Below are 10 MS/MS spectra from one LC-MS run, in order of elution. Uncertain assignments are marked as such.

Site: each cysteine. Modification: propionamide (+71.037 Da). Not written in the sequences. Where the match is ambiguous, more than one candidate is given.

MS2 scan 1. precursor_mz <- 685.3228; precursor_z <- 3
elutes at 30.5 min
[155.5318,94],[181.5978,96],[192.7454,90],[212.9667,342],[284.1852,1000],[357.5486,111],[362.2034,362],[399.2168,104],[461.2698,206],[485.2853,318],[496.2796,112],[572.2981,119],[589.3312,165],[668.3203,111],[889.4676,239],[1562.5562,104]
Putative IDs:
1. ISDAIM[+15.9949]NM[+15.9949]QENSVQVSQK (60%)
2. other (40%)
Peak assignments: 362.2034 y3, 461.2698 y4, 572.2981 y5-NH3, 589.3312 y5, 889.4676 y8

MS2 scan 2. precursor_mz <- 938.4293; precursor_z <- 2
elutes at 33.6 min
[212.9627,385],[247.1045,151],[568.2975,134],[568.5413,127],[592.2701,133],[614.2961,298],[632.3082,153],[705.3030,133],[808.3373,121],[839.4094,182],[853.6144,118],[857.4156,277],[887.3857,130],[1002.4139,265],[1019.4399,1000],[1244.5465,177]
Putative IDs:
1. ENM[+15.9949]KLPQPPEGQTYNN (60%)
2. other (40%)
Peak assignments: 247.1045 y2, 614.2961 b5-H2O, 632.3082 b5, 839.4094 b7-H2O, 857.4156 b7, 1002.4139 y9-NH3, 1019.4399 y9, 1244.5465 y11

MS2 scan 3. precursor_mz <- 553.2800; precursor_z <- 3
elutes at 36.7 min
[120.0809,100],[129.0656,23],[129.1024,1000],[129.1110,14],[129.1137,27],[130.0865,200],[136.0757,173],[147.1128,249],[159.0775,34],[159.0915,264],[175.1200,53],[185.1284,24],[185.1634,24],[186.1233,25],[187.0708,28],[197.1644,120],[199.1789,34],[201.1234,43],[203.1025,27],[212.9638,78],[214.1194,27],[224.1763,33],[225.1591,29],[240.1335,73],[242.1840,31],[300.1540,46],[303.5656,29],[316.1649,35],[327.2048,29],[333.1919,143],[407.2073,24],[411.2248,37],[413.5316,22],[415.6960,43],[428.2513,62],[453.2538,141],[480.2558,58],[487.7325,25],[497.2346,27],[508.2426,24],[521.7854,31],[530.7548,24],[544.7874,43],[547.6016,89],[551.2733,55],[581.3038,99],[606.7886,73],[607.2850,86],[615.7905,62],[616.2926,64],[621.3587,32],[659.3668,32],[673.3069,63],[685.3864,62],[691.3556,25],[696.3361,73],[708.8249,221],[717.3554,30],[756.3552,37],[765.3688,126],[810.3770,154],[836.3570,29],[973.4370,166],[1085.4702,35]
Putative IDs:
1. KIADEKYNDTFWK (99%)
Intensity explained: 77%
Bond coverage: 12 of 12
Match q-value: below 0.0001
From protein: Endoplasmin (HSP90B1, Q95M18)
Peak assignments: 120.0809 imm(F), 129.1024 y1-H2O, 130.0865 y1-NH3, 136.0757 imm(Y), 147.1128 y1, 159.0775 internal AD-CO, 159.0915 imm(W), 185.1284 internal IA, 187.0708 internal AD, 224.1763 b2-H2O, 225.1591 b2-NH3, 242.1840 b2, 300.1540 internal IAD, 316.1649 y2-NH3, 333.1919 y2, 411.2248 b4-NH3, 428.2513 b4, 480.2558 y3, 530.7548 b9-NH3^2+, 547.6016 p-NH3^3+, 551.2733 y8^2+, 581.3038 y4, 606.7886 y9-H2O^2+, 607.2850 y9-NH3^2+, 615.7905 y9^2+, 616.2926 y9^2+ iso1, 673.3069 y10^2+, 685.3864 b6, 696.3361 y5, 708.8249 y11^2+, 756.3552 b12^2+, 765.3688 y12^2+, 810.3770 y6, 973.4370 y7

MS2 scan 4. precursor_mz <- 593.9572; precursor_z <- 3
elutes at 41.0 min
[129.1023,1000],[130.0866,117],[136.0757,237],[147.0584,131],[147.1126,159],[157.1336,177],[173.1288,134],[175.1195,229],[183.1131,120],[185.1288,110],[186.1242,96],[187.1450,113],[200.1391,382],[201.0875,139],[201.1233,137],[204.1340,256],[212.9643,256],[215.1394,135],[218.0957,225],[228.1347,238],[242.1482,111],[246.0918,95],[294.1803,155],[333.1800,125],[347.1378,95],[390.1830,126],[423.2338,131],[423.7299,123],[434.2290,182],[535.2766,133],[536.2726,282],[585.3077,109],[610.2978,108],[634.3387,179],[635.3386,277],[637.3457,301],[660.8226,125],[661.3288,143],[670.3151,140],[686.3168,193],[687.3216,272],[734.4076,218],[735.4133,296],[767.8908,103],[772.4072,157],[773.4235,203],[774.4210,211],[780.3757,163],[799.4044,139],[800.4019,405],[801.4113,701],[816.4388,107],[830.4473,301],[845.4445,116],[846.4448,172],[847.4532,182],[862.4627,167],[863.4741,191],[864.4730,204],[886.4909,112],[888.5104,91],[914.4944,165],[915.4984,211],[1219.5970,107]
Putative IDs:
1. CATITPDEARVEEFK (90%)
Intensity explained: 22%
Bond coverage: 6 of 14
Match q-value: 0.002
From protein: Isocitrate dehydrogenase [NADP], mitochondrial (IDH2, Q04467)
Peak assignments: 129.1023 y1-H2O, 130.0866 y1-NH3, 147.0584 a1, 147.1126 y1, 218.0957 a2, 246.0918 b2, 294.1803 y2, 347.1378 b3, 610.2978 y10^2+, 660.8226 y11^2+, 661.3288 y11^2+ iso1, 670.3151 b12-H2O^2+, 767.8908 y13^2+, 1219.5970 y10

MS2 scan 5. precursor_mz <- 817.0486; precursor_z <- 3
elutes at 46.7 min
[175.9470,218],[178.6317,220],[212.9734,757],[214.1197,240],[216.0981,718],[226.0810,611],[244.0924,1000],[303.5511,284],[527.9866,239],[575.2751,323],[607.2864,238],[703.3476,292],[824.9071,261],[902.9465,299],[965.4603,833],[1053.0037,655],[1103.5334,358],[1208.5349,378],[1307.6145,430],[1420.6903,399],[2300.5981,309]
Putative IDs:
1. NETGGGEGVEVLVNEPYEKDGEK (90%)
Intensity explained: 68%
Bond coverage: 8 of 22
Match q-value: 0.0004
From protein: Phosphatidylinositol transfer protein alpha isoform (PITPNA, Q2HJ54)
Peak assignments: 214.1197 internal VN, 216.0981 a2, 226.0810 b2-H2O, 244.0924 b2, 824.9071 y14^2+, 902.9465 y16^2+, 965.4603 y8, 1053.0037 y20^2+, 1103.5334 y21^2+, 1208.5349 y10, 1307.6145 y11, 1420.6903 y12

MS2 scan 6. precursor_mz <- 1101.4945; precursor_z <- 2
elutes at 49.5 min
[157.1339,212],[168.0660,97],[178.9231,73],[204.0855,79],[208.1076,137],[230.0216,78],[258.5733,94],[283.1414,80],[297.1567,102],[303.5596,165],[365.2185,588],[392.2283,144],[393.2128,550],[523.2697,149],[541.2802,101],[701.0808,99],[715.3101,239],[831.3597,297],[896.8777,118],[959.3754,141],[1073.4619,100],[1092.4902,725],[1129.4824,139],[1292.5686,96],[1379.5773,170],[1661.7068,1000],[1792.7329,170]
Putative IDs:
1. QPAIMPGQSYGLEDGSCSYK (90%)
Intensity explained: 72%
Bond coverage: 7 of 19
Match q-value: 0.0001
From protein: Heteroous nuclear ribonucleoprotein L (HNRNPL, A0AAA9T365)
Peak assignments: 208.1076 b2-H2O, 283.1414 internal PGQ, 297.1567 b3, 392.2283 b4-H2O, 393.2128 b4-NH3, 523.2697 b5-H2O, 541.2802 b5, 715.3101 y6, 831.3597 y15^2+, 896.8777 y16^2+, 959.3754 y8, 1092.4902 p-H2O^2+, 1129.4824 y10, 1379.5773 y12, 1661.7068 y15, 1792.7329 y16

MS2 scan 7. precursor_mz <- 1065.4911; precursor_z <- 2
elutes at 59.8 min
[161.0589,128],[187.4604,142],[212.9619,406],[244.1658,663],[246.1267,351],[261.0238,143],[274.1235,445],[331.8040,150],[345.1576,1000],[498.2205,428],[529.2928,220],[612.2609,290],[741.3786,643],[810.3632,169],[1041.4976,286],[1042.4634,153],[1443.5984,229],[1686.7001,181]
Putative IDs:
1. CVAVGESDGSIWNPDGIDPK (90%)
Intensity explained: 67%
Bond coverage: 6 of 19
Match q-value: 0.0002
From protein: Glutamate dehydrogenase 1, mitochondrial (GLUD1, A0A140T871)
Peak assignments: 244.1658 y2, 246.1267 a2, 274.1235 b2, 345.1576 b3, 498.2205 internal PDGID, 529.2928 y5, 741.3786 y7, 1041.4976 y9

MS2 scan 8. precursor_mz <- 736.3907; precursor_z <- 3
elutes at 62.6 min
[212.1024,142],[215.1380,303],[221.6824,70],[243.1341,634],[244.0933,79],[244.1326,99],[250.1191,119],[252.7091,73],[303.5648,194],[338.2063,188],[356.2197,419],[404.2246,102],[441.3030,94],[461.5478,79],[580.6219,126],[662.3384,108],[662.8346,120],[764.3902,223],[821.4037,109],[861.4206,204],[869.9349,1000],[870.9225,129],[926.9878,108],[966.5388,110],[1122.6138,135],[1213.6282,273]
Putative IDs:
1. ELLLPNWQGSGSHGLTITQR (90%)
Intensity explained: 73%
Bond coverage: 7 of 19
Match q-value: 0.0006
From protein: AHNAK nucleoprotein (AHNAK, A0A3Q1NE82)
Peak assignments: 212.1024 internal PN, 215.1380 a2, 243.1341 b2, 338.2063 b3-H2O, 356.2197 b3, 404.2246 y3, 662.3384 y13-H2O^2+, 662.8346 y13-NH3^2+, 764.3902 y14^2+, 821.4037 y15^2+, 861.4206 y16-NH3^2+, 869.9349 y16^2+, 1213.6282 y12

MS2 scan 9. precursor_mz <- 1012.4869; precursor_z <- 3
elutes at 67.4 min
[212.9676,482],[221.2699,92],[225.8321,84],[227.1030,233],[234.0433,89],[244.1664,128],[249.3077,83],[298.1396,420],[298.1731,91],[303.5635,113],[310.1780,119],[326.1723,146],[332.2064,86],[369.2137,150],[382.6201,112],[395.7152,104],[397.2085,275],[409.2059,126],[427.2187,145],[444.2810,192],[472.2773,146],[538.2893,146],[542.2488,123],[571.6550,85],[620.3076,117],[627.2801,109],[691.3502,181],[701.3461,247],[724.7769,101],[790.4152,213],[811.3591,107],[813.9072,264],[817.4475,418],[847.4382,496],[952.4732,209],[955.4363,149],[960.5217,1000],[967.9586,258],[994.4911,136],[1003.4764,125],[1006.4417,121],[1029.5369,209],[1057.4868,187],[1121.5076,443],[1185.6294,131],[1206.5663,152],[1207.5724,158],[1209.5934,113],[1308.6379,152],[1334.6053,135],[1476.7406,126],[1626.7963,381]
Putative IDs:
1. HVSPAGAAVGIPLSEDEANVCM[+15.9949]VYDLYK (90%)
Intensity explained: 34%
Bond coverage: 10 of 27
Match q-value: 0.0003
From protein: Bifunctional purine biosynthesis protein ATIC (ATIC, Q0VCK0)
Peak assignments: 298.1731 internal PLS, 310.1780 y2, 395.7152 b9^2+, 427.2187 internal PLSE, 538.2893 y4, 620.3076 b7, 691.3502 b8, 701.3461 y5, 790.4152 b9, 847.4382 b10, 960.5217 b11, 1121.5076 y8, 1334.6053 y10

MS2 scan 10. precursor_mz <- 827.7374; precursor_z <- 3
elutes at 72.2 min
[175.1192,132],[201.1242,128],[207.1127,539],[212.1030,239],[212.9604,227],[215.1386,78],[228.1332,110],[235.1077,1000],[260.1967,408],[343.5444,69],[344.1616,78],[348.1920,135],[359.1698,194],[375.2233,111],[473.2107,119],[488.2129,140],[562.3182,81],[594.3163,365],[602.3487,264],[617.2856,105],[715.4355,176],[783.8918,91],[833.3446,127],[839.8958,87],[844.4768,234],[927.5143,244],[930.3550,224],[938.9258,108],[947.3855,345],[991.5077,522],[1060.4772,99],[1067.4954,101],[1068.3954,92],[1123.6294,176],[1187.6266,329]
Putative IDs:
1. AYIPNFESGSNNPVM[+15.9949]EINLDLK (90%)
Intensity explained: 73%
Bond coverage: 9 of 21
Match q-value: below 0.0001
From protein: Low-density lipoprotein receptor-related protein 2 (LRP2, F1N6H1)
Peak assignments: 207.1127 a2, 212.1030 internal PN, 228.1332 internal IN, 235.1077 b2, 260.1967 y2, 344.1616 internal PVM[+15.9949], 348.1920 b3, 359.1698 internal PNF, 375.2233 y3, 488.2129 internal PNFE, 562.3182 y10-CH4SO^2+, 594.3163 y10^2+, 602.3487 y5, 715.4355 y6, 844.4768 y7, 927.5143 y8-CH4SO, 991.5077 y8, 1067.4954 y19^2+, 1123.6294 y10-CH4SO, 1187.6266 y10

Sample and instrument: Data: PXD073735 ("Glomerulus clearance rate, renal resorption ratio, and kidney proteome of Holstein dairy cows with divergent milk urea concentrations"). Material from Bos taurus was analysed. Sample details: strain: German Holstein; material: kidney cortex and medulla; medium: total mixed ration, 15% crude protein. Proteins were proteolysed with trypsin. The instrument was Q Exactive HF.